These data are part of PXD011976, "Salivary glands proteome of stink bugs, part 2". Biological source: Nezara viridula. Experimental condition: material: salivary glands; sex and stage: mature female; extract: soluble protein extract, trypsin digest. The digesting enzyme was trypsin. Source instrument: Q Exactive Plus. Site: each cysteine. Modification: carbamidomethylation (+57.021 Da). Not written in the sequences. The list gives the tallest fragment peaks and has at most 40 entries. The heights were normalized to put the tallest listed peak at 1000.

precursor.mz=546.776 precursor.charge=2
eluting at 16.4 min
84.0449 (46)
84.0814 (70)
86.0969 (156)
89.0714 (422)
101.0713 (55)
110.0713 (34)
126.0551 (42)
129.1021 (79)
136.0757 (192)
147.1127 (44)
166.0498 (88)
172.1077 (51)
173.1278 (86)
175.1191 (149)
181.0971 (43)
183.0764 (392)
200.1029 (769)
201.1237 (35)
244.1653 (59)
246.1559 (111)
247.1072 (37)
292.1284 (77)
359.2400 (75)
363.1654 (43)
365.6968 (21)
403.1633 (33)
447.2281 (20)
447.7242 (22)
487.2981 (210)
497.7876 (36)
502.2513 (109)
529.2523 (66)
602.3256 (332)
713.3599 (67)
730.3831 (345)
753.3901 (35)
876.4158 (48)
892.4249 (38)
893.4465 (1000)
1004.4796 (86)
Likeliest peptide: AQYQDQLAR [confident]
Formula: C46H73N15O16; Theoretical neutral mass: 1091.5360 Da; Intensity explained: 77%; Bonds covered: 7 of 8; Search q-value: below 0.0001; Protein: AAA+ ATPase domain-containing protein (NEZAVI_LOCUS5683, A0A9P0EIZ2); Observed mass: 1091.537 Da
Peak annotations: 84.04 [imm. Q-17], 86.10 [imm. L/I], 101.07 [imm. Q], 136.08 [imm. Y], 172.11 [a2], 175.12 [y1], 183.08 [b2-17], 200.10 [b2], 246.16 [y2], 292.13 [internal-QY], 359.24 [y3], 363.17 [b3], 365.70 [y6(2+)], 447.23 [y7(2+)], 487.30 [y4], 502.25 [y8-18(2+)], 602.33 [y5], 713.36 [y6-17], 730.38 [y6], 876.42 [y7-17], 893.45 [y7], 1004.48 [y8-17]